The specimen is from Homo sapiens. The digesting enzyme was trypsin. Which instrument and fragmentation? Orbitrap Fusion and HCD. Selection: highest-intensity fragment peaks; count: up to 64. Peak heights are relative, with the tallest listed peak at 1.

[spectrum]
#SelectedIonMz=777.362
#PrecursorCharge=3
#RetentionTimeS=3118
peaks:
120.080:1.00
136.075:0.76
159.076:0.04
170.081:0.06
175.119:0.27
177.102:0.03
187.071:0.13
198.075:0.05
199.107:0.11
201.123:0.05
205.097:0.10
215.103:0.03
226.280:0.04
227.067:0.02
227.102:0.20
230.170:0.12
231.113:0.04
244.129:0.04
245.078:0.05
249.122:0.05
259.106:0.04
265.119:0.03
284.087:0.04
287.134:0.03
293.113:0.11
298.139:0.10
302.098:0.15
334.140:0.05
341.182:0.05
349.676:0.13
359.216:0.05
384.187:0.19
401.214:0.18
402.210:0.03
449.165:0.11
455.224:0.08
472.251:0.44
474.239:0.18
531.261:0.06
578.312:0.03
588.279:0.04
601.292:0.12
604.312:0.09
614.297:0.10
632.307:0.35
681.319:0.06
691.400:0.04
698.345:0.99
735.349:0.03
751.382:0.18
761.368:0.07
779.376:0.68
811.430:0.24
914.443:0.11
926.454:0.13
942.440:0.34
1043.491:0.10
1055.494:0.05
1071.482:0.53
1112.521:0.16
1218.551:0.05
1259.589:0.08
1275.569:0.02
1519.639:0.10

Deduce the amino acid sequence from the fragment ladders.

Neutral mass 2329.064 Da (precursor m/z 777.362, 3+).

The y ladder begins at 19.018 (water plus a proton) and is read from the C-terminus:
y1 175.119: +156.101 = R
y3 401.214: +226.095 = tentatively E + P, order unknown
y4 472.251: +71.037 = A
y5 601.292: +129.041 = E
y6 698.345: +97.053 = P
y7 811.430: +113.085 = L/I
y8 926.454: +115.024 = D
y9 1055.494: +129.040 = E
y10 1112.521: +57.027 = G
y11 1259.589: +147.068 = F
From the last y ion to the intact peptide (MH+): 1070.48 = a gap (residues unknown)

b ions: N-terminus first, starting mass one proton (1.007):
b1 359.216: +358.209 = E with the terminal +229.16
b2 474.239: +115.023 = D
b3 531.261: +57.022 = G
b4 632.307: +101.046 = T
b5 779.376: +147.069 = F
b6 942.440: +163.064 = Y
b7 1071.482: +129.042 = E
b8 1218.551: +147.069 = F
b9 1275.569: +57.018 = G
b11 1519.639: +244.070 = tentatively D + E, or M(+15.99) + P, order unknown

These singly charged ions give only part of the sequence: (+229.16)-EDGTFYEFGEDLPEA<gap 226.095>R. Each L may be isoleucine.

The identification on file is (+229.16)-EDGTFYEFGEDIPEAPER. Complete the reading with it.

Gap 226.095 -> PE (226.095)
The peptide's calculated mass is 2329.059 Da.

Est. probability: 99%
Ion assignments: 175.119 y1; 401.214 y3; 472.251 y4; 601.292 y5; 698.345 y6; 349.676 y6²⁺; 811.430 y7; 926.454 y8; 1055.494 y9; 1112.521 y10; 1259.589 y11; 359.216 b1; 474.239 b2; 531.261 b3; 632.307 b4; 779.376 b5; 942.440 b6; 1071.482 b7; 1218.551 b8; 1275.569 b9; 1519.639 b11; 287.134 y2-NH3; 384.187 y3-NH3; 455.224 y4-NH3; 681.319 y6-NH3; 614.297 b4-H2O; 761.368 b5-H2O; 604.312 a4; 751.382 a5; 914.443 a6; 1043.491 a7; 159.076 GT internal; 177.102 FG-CO internal; 187.071 GE internal; 199.107 PE-CO internal; 205.097 FG internal; 227.067 ED-H2O internal; 227.102 PE internal; 231.113 TF-H2O internal; 245.078 ED internal; 249.122 TF internal; 265.119 YE-CO internal; 284.087 GED-H2O internal; 293.113 YE internal; 298.139 PEA internal; 302.098 GED internal; 334.140 EFG internal; 449.165 FGED internal; 120.080 immonium F; 136.075 immonium Y; 230.170 tag ion